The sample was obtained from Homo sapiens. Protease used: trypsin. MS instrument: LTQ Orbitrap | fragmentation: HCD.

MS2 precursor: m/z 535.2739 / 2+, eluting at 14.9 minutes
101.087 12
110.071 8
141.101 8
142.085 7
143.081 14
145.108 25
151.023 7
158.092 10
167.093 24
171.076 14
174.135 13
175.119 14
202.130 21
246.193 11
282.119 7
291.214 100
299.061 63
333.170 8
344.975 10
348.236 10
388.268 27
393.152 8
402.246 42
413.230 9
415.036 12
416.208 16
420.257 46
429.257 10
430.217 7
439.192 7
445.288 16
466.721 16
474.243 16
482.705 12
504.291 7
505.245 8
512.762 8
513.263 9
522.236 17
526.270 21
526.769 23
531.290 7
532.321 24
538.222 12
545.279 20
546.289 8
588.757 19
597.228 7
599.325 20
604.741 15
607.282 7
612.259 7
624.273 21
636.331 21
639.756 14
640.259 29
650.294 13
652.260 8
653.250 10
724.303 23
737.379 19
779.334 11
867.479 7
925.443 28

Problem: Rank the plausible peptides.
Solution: {"[iTRAQ4plex]-GMTSEEK[iTRAQ4plex]": 0.99}

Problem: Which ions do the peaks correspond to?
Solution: {"cleaved tag": 145.11, "a1": 174.14, "b1": 202.13, "y1": 291.21, "b2": 333.17, "y2-H2O": 402.25, "b3-H2O": 416.21, "y2": 420.26, "precursor-H2O^2+": 526.27, "precursor-H2O^2+ 13C": 526.77, "y3-H2O": 531.29, "y4": 636.33, "b5": 650.29, "y5": 737.38, "b6": 779.33}

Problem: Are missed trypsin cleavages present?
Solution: No missed cleavages.

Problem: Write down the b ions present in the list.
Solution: b1, b2, b5 and b6.

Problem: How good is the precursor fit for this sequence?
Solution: That is an error of -3.0 ppm, since the calculated m/z is 535.2755.

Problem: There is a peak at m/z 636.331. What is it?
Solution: m/z 636.331 is identified as y4, representing the last 4 residues (SEEK), charge 1+.